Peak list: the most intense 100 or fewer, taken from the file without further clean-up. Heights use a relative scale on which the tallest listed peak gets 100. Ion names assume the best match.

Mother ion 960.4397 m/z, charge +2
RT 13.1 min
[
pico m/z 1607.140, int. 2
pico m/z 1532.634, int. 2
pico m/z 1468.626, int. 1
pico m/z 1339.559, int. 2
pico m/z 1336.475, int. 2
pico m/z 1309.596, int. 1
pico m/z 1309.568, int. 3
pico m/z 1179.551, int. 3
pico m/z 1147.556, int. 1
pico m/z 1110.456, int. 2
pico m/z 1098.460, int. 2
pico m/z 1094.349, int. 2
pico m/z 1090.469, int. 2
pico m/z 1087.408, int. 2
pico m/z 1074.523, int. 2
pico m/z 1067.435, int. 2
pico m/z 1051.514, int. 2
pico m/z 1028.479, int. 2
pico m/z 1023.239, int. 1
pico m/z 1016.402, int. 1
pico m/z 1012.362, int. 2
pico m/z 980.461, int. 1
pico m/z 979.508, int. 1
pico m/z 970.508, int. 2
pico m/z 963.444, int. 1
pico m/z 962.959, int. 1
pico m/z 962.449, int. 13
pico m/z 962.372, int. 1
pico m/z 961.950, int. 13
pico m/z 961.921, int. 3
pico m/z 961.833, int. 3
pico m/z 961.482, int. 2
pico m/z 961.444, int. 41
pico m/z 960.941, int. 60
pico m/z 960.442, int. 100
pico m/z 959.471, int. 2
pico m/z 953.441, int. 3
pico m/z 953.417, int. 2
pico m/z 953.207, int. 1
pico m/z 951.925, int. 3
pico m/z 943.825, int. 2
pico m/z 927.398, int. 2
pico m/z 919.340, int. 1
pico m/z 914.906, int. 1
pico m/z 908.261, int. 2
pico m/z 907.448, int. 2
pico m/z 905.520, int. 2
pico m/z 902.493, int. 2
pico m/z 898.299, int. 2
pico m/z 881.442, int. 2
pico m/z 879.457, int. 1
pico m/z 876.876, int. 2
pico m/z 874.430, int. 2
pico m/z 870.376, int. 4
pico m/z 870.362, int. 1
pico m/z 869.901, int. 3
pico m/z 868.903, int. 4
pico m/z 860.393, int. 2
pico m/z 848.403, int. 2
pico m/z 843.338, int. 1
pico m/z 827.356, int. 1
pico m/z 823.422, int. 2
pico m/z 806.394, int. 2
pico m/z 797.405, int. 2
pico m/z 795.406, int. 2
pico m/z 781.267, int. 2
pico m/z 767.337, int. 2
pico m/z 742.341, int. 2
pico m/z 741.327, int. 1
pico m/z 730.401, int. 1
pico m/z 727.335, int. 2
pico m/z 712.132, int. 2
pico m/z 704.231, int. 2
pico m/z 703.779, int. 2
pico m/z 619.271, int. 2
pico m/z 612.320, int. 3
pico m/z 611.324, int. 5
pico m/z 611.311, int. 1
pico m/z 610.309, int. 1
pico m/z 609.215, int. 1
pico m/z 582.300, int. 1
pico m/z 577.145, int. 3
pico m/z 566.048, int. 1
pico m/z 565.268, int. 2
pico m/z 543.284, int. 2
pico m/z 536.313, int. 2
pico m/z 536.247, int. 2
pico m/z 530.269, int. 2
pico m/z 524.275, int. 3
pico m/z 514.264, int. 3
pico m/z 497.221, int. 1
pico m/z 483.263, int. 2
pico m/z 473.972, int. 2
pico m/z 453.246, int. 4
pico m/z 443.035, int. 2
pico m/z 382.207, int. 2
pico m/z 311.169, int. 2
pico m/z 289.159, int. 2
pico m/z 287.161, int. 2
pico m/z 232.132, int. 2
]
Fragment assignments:
- y3, 289.159
- y6, 514.264
- y7, 611.324
- y10, 879.457
- y14, 1179.551
- y15, 1339.559
- b4, 311.169
- b5, 382.207
- b6, 453.246
- b7, 524.275
- b9, 741.327
- b10, 870.376
- b11, 927.398
- b14, 1098.460
- b16, 1309.568
- precursor-NH3++, 951.925
- precursor++, 960.442
- precursor++ isotope, 960.941
- precursor++ 2nd isotope, 961.444
Match: PAAAAAAGC(+57.02)EGGGGPNPGPAGGR (0.99)
Modified residues: carbamidomethylation on C9 | Calculated mass: 1918.8704 Da | Share of listed intensity explained: 59% | Bond coverage: 13 of 22 | From protein: Phosphatidylinositol-3-phosphate phosphatase MTMR1 (MTMR1, Q13613) | Protein's organism: Homo sapiens | Measured neutral mass: 1918.865 Da | Residues the ladder does not order: P1-A4, P15-N16, G18-A20, G21-R23

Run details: The specimen is from Homo sapiens. Sample conditions: material: esophagogastric junction tissue. Protease used: trypsin. Instrument | autoflex.